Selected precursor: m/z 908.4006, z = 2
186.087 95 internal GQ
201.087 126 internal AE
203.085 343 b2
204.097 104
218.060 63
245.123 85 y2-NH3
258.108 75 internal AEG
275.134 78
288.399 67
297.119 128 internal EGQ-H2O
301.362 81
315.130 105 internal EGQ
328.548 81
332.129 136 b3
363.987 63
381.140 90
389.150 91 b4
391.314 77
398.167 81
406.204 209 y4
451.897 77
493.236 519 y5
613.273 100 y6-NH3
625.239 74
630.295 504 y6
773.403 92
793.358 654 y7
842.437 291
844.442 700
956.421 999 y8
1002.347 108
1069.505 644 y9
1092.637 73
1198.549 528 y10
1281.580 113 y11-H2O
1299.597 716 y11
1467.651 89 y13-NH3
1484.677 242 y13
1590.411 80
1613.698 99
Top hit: MAEGQTEIYYHSGSSR - 99%
Calculated mass: 1814.7894 Da; Share of listed intensity explained: 73%; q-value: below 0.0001; Measured neutral mass: 1814.787 Da; Residues whose order the peaks leave open: M1-A2, G13-R16

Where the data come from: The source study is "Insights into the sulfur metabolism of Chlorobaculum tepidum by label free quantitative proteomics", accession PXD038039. Sample origin: Chlorobaculum tepidum TLS. Sample conditions: material: whole cell lysate; time: 40 hours post incubation. Protease: trypsin. Fragmented by HCD.